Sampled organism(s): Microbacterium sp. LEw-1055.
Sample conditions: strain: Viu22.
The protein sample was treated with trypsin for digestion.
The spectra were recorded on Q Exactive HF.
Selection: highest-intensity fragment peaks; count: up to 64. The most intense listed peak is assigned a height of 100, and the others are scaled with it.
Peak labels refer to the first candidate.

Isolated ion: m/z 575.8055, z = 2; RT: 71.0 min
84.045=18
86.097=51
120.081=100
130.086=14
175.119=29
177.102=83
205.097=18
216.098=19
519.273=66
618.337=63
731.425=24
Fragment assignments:
  175.119 y1
  519.273 y4
  618.337 y5
  731.425 y6
  205.097 b2
  177.102 a2
  216.098 internal TN
  86.097 imm(L/I)
  120.081 imm(F)
Peptide: GFTNLVC[Carbamidomethyl]IAR
Reliability: 99%
Modified residues: carbamidomethylation on C7
Elemental formula: C50H83N15O14S
Calculated mass: 1149.5965 Da
Error: -0.0 ppm
Intensity explained: 93%
Backbone bonds with an ion: 5 of 9
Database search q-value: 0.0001
Observed mass: 1149.596 Da